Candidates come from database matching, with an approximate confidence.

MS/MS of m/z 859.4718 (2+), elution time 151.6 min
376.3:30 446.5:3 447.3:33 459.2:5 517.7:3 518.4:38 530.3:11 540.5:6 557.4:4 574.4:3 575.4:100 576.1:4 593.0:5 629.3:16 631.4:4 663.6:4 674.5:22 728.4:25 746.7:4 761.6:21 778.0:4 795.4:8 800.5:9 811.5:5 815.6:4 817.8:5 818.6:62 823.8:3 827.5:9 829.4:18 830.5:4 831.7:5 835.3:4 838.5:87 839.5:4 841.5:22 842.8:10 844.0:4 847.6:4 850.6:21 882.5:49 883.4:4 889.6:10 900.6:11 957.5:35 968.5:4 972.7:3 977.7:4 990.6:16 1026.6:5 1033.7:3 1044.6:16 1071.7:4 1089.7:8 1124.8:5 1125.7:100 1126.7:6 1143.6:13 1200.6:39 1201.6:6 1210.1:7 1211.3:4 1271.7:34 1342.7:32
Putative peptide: (ac)-MEGVAVVTAGSVGAAK(tmt)
Probability: 99%
Modified residues: acetylation on the N-terminus and a TMT 6/10/11-plex tag on K16; Chemical formula: C71[13C]4H129N18[15N]O24S; Theoretical neutral mass: 1716.9283 Da; Explained intensity: 78%; Bond coverage: 12 of 15; Neutral mass: 1716.929 Da; Order not fixed by the main ion series: M1-V4
What each peak is:
m/z 376.3: y1+
m/z 447.3: y2+
m/z 459.2: b4+
m/z 518.4: y3+
m/z 530.3: b5+
m/z 557.4: y4-H2O+
m/z 575.4: y4+
m/z 629.3: b6+
m/z 674.5: y5+
m/z 728.4: b7+
m/z 761.6: y6+
m/z 800.5: y7-H2O+
m/z 811.5: b8-H2O+
m/z 818.6: y7+
m/z 829.4: b8+
m/z 830.5: b8+ isotope
m/z 850.6: precursor-H2O++
m/z 882.5: b9-H2O+
m/z 883.4: b9-H2O+ isotope
m/z 889.6: y8+
m/z 900.6: b9+
m/z 957.5: b10+
m/z 972.7: y9-H2O+
m/z 990.6: y9+
m/z 1026.6: b11-H2O+
m/z 1044.6: b11+
m/z 1071.7: y10-H2O+
m/z 1089.7: y10+
m/z 1125.7: b12-H2O+
m/z 1126.7: b12-H2O+ isotope
m/z 1143.6: b12+
m/z 1200.6: b13+
m/z 1201.6: b13+ isotope
m/z 1271.7: b14+
m/z 1342.7: b15+

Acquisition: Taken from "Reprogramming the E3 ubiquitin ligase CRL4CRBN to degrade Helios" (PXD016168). Organism(s): Homo sapiens. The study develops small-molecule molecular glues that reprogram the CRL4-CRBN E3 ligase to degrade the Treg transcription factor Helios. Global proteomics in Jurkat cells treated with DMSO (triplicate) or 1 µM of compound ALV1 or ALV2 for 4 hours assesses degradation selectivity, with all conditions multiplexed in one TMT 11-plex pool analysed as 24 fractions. Experimental condition: run type: fraction series; strain: Jurkat; material: cells; health: T-cell acute lymphoblastic leukemia cell line; time: 4 hours; tmt channels: vehicle (DMSO) x3, ALV1 1 µM, ALV2 1 µM; fraction: 10. Enzymatic digestion was performed using trypsin. Spectra from Orbitrap Fusion Lumos, fragmentation method CID. Fragment m/z values are accurate only to about 0.5.